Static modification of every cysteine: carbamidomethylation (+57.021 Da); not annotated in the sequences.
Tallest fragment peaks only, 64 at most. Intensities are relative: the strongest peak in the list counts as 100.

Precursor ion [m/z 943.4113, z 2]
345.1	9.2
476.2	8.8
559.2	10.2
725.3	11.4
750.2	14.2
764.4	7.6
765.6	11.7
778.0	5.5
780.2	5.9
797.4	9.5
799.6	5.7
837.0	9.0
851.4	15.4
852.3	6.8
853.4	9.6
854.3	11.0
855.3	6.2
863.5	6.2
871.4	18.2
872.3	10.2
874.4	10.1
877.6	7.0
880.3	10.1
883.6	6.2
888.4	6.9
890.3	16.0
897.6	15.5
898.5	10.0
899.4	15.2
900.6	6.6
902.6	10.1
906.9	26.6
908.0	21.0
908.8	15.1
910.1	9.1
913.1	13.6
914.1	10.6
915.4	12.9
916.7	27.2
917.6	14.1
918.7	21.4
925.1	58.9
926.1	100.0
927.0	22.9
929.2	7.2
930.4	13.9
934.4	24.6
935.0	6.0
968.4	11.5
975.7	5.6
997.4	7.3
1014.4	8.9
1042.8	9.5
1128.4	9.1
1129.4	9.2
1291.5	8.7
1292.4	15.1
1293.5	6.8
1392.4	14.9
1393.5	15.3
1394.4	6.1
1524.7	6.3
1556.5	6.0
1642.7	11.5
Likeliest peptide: GSEGYTYNYYEDVTPK
Estimated probability: 99%
Chemical formula: C85H116N18O31; Theoretical neutral mass: 1884.8054 Da; Matched intensity: 22%; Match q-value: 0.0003
Labelled peaks: parent-H2O++ = 934.4, y14++ = 871.4, y7 = 851.4, y11 isotope = 1393.5, y11 = 1392.4, b14 = 1642.7, b8-H2O = 854.3, y5 = 559.2, y3 = 345.1, y9 = 1128.4, y8 = 1014.4, b5-H2O = 476.2, y10 = 1291.5, y8-NH3 = 997.4, y7 isotope = 852.3, b13-NH3 = 1524.7

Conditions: The protease here was trypsin. For these spectra the fragmentation method was CID. Fragment tolerance: 0.5 m/z.